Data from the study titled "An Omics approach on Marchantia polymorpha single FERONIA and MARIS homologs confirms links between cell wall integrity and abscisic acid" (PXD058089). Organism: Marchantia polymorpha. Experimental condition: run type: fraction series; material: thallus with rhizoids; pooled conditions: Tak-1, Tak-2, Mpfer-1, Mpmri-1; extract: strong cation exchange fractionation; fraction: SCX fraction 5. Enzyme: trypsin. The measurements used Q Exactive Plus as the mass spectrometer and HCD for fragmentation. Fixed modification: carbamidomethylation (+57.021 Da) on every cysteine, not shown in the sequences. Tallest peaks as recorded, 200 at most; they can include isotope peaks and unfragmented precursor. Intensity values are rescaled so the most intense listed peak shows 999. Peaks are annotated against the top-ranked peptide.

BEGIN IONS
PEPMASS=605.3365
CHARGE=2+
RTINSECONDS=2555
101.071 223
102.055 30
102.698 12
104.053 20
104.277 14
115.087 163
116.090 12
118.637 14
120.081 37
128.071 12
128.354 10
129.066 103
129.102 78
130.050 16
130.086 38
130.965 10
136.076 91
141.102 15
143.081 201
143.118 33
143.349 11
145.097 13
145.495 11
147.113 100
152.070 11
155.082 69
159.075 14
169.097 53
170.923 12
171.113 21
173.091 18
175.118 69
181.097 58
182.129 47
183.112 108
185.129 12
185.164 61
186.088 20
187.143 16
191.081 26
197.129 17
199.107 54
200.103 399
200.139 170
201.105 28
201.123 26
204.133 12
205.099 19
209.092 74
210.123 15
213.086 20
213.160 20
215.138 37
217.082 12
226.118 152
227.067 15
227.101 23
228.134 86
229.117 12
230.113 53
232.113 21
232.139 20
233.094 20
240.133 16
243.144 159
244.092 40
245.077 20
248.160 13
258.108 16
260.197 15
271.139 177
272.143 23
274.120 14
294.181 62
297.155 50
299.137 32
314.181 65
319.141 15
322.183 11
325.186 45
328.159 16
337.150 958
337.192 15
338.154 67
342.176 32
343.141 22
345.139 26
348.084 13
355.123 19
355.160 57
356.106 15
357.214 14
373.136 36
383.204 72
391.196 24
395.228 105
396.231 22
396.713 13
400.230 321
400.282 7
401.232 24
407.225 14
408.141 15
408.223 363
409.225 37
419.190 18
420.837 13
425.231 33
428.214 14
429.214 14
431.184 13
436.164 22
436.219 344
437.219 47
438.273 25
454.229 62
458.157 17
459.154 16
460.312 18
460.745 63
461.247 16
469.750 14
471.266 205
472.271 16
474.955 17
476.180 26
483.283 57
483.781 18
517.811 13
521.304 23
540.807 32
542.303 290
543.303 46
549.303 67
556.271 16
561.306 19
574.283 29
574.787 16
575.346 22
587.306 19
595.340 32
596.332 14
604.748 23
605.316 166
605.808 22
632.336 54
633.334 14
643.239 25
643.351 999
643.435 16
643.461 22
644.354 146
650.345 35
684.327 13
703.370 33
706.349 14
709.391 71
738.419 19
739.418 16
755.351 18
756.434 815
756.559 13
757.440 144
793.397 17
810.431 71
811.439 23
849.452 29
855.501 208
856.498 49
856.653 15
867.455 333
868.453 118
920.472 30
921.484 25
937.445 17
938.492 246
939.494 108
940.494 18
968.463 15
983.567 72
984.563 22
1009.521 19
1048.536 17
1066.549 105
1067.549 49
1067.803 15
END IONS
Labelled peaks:
175.12  y1 +R
232.14  y2 +G
400.23  y4 +PA
471.27  y5 +A
542.30  y6 +A
643.35  y7 +T
322.18  y7²⁺
756.43  y8 +I
855.50  y9 +V
983.57  y10 +Q
540.81  y11²⁺ +P
227.10  b2 +EP
355.16  b3 +Q
454.23  b4 +V
810.43  b8
383.20  y4-NH3
738.42  y8-H2O
483.28  y10-H2O²⁺
209.09  b2-H2O
337.15  b3-H2O
436.22  b4-H2O
549.30  b5-H2O
650.35  b6-H2O
102.06  a1
199.11  a2
596.33  precursor-H2O²⁺
129.07  AG internal
141.10  AP-CO internal
145.10  TA-CO internal
155.08  TA-H2O internal
169.10  AP internal
173.09  TA internal
185.16  VI-CO internal
187.14  IT-CO internal
197.13  IT-H2O internal
200.14  QV-CO internal
213.16  VI internal
215.14  IT internal
226.12  PQ internal
228.13  QV internal
240.13  AAP internal
297.16  APAG internal
325.19  PQV internal
357.21  ITAA internal
438.27  PQVI internal
101.07  immonium Q
338.15  b3-H2O iso1
401.23  y4 iso1
437.22  b4-H2O iso1
472.27  y5 iso1
483.78  y10-H2O²⁺ iso1
543.30  y6 iso1
644.35  y7 iso1
739.42  y8-H2O iso1
757.44  y8 iso1
811.44  b8 iso1
856.50  y9 iso1
984.56  y10 iso1
Potential peptides:
#1 EPQVITAAPAGR	0.90
Mods: none; Matched intensity: 55%; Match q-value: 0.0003; Neutral mass: 1208.658 Da; Stretches of unproven order: P9-A10
Apparently also in the isolation window: AAGAAGTNSITFK [z=2] - b2 143.08, y1 147.11, b3 200.10, b4 271.14, y2 294.18, b5 342.18, y3 395.23, y5 595.34, y8 867.46, y9 938.49, y11 1066.55